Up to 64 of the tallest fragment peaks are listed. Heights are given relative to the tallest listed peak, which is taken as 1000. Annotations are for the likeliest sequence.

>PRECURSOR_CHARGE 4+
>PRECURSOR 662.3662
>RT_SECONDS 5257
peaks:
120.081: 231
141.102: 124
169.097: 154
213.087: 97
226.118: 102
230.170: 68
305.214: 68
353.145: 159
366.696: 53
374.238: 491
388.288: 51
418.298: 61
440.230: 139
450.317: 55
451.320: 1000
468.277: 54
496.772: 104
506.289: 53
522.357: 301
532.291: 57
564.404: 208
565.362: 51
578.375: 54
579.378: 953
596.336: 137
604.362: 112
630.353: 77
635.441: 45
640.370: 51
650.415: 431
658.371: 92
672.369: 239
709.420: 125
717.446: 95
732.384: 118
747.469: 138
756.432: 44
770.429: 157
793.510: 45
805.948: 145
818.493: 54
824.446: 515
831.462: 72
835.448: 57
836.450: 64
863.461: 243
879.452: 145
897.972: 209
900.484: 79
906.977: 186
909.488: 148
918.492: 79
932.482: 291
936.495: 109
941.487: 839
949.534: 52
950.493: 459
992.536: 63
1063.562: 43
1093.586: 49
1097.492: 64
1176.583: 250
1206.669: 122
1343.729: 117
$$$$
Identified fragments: y1 at 451.320; y2 at 522.357; y3 at 579.378; y4 at 650.415; y5 at 747.469; y5 2+ at 374.238; b1 at 418.298; b3 at 604.362; b4 at 717.446; b5 at 818.493; b7 at 1093.586; b8 at 1206.669; b9 at 1343.729; b9 2+ at 672.369; b11 2+ at 770.429; b12 2+ at 805.948; b13 2+ at 863.461; b14 2+ at 906.977; b15 2+ at 950.493; b14-H2O 2+ at 897.972; b15-H2O 2+ at 941.487; internal-PA-CO at 141.102; internal-PA at 169.097; internal-PAG at 226.118; cleaved tag at 305.214
Peptide call: [+304.2071]-LGELTM[+15.9949]QLHPVADSSPAGAK[+304.2071] (very high)
Mods: a TMTpro tag on the N-terminus, oxidation on M6 and a TMTpro tag on K20
Elemental formula: C103[13C]14H194N26[15N]4O36S
Calculated monoisotopic mass: 2645.4344 Da
Cleavages seen: 16 of 19
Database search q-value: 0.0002
Protein: BPTF-associated chromatin complex component 1 (BACC1, Q8IXM2)
Species: Homo sapiens
Observed mass: 2645.436 Da
Order taken from the database: G2-E3, M6-Q7, P10-V11

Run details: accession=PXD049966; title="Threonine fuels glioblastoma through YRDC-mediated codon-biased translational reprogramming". Species sampled: Homo sapiens. Sample details: strain: GSC456; material: glioblastoma stem cells; health: glioblastoma; fraction: 04. Enzymatic digestion was performed using trypsin. Instrument: Orbitrap Fusion Lumos, HCD.